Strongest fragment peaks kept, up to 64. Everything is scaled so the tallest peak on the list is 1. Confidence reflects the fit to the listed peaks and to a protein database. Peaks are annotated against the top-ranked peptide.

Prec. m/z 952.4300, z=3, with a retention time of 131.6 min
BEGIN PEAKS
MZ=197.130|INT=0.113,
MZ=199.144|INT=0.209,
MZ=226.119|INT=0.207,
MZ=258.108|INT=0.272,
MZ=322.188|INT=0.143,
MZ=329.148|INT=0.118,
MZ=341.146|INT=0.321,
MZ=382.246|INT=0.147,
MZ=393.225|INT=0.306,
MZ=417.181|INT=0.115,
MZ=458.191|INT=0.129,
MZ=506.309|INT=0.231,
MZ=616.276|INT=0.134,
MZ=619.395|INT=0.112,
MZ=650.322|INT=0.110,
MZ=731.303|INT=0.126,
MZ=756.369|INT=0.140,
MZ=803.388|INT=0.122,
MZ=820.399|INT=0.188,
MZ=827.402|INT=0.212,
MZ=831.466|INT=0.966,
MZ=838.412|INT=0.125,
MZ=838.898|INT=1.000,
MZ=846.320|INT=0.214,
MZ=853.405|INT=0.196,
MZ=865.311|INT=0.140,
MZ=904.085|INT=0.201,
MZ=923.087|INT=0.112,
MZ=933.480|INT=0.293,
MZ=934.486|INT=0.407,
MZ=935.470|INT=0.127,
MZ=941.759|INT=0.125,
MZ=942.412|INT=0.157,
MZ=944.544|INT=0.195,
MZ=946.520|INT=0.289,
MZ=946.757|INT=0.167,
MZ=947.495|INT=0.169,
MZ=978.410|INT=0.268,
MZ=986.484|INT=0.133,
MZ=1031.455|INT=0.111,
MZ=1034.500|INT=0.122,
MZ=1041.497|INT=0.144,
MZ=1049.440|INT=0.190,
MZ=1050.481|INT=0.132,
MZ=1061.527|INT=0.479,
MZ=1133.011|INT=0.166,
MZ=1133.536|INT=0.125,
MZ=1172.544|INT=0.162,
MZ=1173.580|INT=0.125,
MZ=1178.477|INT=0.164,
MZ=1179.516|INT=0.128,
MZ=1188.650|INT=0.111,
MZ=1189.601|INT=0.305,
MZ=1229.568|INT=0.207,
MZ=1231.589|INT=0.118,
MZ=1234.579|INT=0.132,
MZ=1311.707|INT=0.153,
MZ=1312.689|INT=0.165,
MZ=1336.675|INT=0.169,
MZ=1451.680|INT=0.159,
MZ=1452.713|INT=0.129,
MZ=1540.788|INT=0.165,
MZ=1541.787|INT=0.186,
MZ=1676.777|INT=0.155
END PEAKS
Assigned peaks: 322.19 y(2), 393.23 y(3), 506.31 y(4), 619.40 y(5), 831.47 y(7), 1061.53 y(9), 1189.60 y(10), 1336.68 y(11), 1451.68 y(12), 1676.78 y(14), 838.90 y(14)++, 258.11 b(3), 329.15 b(4), 458.19 b(5), 865.31 b(8), 978.41 b(9), 1049.44 b(10), 1178.48 b(11), 1172.54 y(10)-NH3, 986.48 y(17)-H2O++, 226.12 internal-PQ, 341.15 internal-PQD, 616.28 internal-PQDFQ, 731.30 internal-PQDFQD
Possible peptides:
- DAAAEYDELAEPQDFQDDPDIIAFR as its M+1 isotope - 0.90
Elemental formula: C125H180N30O47 | Monoisotopic mass: 2853.2617 Da | Bond coverage: 16 of 24 | Neutral mass: 2854.268 Da (M+1 peak)

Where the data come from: The sample is from Homo sapiens. Dissociation method: HCD.